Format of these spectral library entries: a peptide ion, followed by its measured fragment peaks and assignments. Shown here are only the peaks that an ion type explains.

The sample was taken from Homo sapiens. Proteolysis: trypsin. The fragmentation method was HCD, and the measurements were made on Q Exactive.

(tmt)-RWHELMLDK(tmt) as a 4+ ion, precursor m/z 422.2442
230.170 227 tag ion
280.155 29 b4(3+)
346.694 53 b3-17(2+)
355.208 324 b3(2+)
376.275 507 y1
386.271 31 b1
411.215 124 b4-17(2+)
419.729 999 b4(2+)
467.758 57 b5-17(2+)
473.292 33 y2-18
476.271 676 b5(2+)
491.303 461 y2
541.792 113 b6(2+)
604.386 129 y3
709.409 16 b3
838.451 64 b4
Match confidence: near certain, 99%

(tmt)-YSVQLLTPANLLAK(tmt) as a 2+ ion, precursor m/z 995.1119
136.076 31 immonium Y
169.097 40 internal PA
228.134 26 internal VQ
230.170 999 tag ion
242.150 32 internal QL
283.140 163 internal PAN
365.240 100 a1
376.276 459 y1
393.233 190 b1
396.225 100 internal PANL
447.313 330 y2
452.270 56 a2
480.266 365 b2
551.340 121 a3
560.397 284 y3
561.324 43 b3-18
579.335 298 b3
673.482 63 y4
679.395 155 a4
707.392 646 b4
787.524 115 y5
792.479 136 a5
820.476 504 b5
933.562 413 b6
955.614 404 y7
986.106 44 parent-18(2+)
1034.607 250 b7
1056.662 126 y8
1169.747 131 y9
1282.831 43 y10
1410.891 104 y11
Match confidence: near certain, 99%

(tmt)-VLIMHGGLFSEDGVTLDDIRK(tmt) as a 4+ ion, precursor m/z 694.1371
120.081 211 immonium F
195.088 101 internal HG
201.124 32 internal VT
217.082 31 internal SE
228.135 60 internal GGL
230.171 469 tag ion
235.108 32 internal FS
252.109 107 internal HGG
269.107 35 internal MH
270.192 27 internal IR
301.244 103 a1
314.721 37 y3-17(2+)
323.235 701 y3(2+)
329.239 249 b1
332.110 28 internal SED
365.194 37 internal HGGL
376.276 258 y1
380.748 155 y4(2+)
383.151 28 internal MHGG
389.131 33 internal SEDG
412.257 300 b5(2+)
414.329 41 a2
440.768 552 b6(2+)
442.323 573 b2
460.274 35 b7-18(2+)
469.279 922 b7(2+)
515.352 80 y2-17
525.821 184 b8(2+)
527.412 81 a3
545.327 74 y7(2+)
555.408 999 b3
599.353 43 b9(2+)
623.373 475 y9(2+)
628.435 49 y3-17
633.866 45 b10-18(2+)
645.462 256 y3
658.454 55 a4
680.886 152 y10(2+)
686.449 980 b4
743.461 52 y4-17
745.408 105 y11(2+)
760.488 95 y4
764.904 34 b12(2+)
788.923 317 y12(2+)
793.420 55 b13(2+)
823.509 46 b5
853.454 27 y13-18(2+)
858.489 69 y5-17
862.458 171 y13(2+)
875.520 44 y5
937.555 37 b7
947.512 85 y15(2+)
971.581 27 y6-17
976.020 111 y16(2+)
988.600 38 y6
1072.623 54 y7-17
1089.645 118 y7
1188.719 24 y8
1245.740 63 y9
1360.770 30 y10
1576.842 33 y12
Match confidence: near certain, 99%

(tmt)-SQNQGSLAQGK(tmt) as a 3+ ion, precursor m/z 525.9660
230.170 582 tag ion
272.668 43 y3-17(2+)
317.202 118 b1
376.276 346 y1
417.264 49 a2
433.297 999 y2
445.261 259 b2
531.310 38 a3
542.278 92 b3-17
544.329 206 y3-17
559.303 301 b3
561.355 505 y3
632.392 389 y4
687.361 182 b4
727.356 31 b5-17
744.384 210 b5
803.421 132 a6
813.404 469 b6-18
831.415 491 b6
944.495 105 b7
Match confidence: near certain, 99%

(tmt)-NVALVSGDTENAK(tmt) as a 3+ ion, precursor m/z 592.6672
145.061 42 internal SG
173.056 14 internal GD
187.107 11 internal VS
189.087 14 internal DT-28
199.071 47 internal DT-18
203.102 44 internal TE-28
213.087 15 internal TE-18
217.082 40 internal DT
230.170 230 tag ion
231.097 41 internal TE
256.093 38 internal GDT-18
260.087 92 internal SGD
274.103 32 internal GDT
344.213 184 b1
359.155 15 internal VSGD
361.135 32 internal SGDT
376.275 501 y1
415.286 109 a2
416.176 11 internal TENA
429.301 10 y2-18
443.281 316 b2
447.312 372 y2
486.322 36 a3
514.318 844 b3
544.330 57 y3-17
561.356 378 y3
599.406 83 a4
627.402 999 b4
672.385 19 y4-18
673.370 70 y4-17
690.397 97 y4
698.474 45 a5
726.470 315 b5
774.420 14 y5-17
791.449 79 y5
795.496 28 b6-18
813.502 85 b6
852.509 11 b7-18
870.520 18 b7
889.447 12 y6-17
906.479 11 y6
946.471 14 y7-17
963.493 12 y7
985.552 97 b8
1033.500 38 y8-17
1050.529 38 y8
1068.591 13 b9-18
Match confidence: near certain, 99%